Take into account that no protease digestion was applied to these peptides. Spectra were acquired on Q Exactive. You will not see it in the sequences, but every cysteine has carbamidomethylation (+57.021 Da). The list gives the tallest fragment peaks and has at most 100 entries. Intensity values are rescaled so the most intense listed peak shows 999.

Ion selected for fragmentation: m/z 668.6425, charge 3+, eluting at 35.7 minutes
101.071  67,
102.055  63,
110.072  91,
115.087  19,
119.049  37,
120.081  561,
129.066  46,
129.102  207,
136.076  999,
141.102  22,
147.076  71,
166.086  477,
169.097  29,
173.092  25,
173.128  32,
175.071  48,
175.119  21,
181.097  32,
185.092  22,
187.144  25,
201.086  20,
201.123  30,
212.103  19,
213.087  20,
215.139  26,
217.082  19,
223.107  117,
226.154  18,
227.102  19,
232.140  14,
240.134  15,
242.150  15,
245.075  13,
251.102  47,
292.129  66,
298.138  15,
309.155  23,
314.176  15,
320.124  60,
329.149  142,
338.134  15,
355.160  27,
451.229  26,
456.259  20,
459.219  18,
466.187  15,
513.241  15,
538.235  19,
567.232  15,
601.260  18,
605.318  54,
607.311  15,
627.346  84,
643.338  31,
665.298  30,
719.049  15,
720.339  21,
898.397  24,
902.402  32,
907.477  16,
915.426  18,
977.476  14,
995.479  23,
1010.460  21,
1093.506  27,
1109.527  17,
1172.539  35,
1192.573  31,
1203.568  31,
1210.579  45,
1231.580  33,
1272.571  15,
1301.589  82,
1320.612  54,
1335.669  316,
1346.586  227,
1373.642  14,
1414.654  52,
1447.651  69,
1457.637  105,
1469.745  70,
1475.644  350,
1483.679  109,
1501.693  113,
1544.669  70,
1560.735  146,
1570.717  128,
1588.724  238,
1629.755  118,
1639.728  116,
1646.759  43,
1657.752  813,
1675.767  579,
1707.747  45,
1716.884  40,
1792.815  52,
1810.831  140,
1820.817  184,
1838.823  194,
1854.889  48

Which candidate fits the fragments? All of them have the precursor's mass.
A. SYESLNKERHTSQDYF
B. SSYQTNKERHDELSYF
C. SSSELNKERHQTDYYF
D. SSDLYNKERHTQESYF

Choose B, SSYQTNKERHDELSYF. b and y ions matched in the spectrum: 6 for A, 13 for B, 6 for C and 8 for D.

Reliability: 99%
Interpreted peaks:
- y(1) +F, 166.086
- y(2) +Y, 329.149
- y(14)++, 915.426
- b(2) +SS, 175.071
- b(3) +Y, 338.134
- b(4) +Q, 466.187
- b(5) +T, 567.232
- b(10), 1231.580
- b(11) +D, 1346.586
- b(12) +E, 1475.644
- b(13) +L, 1588.724
- b(14) +S, 1675.767
- b(15) +Y, 1838.823
- b(3)-H2O, 320.124
- b(11)-NH3++, 665.298
- b(12)-H2O, 1457.637
- b(13)-H2O, 1570.717
- b(14)-H2O, 1657.752
- b(15)-H2O, 1820.817
- a(2), 147.076
- a(12), 1447.651
- a(13), 1560.735
- a(15), 1810.831
- internal-LS-CO, 173.128
- internal-LS, 201.123
- internal-DE-CO, 217.082
- internal-SY-CO, 223.107
- internal-DE, 245.075
- internal-SY, 251.102
- internal-YQ, 292.129
- internal-ERHD, 538.235
- imm. Q, 101.071
- imm. E, 102.055
- imm. H, 110.072
- imm. F, 120.081
- imm. Y, 136.076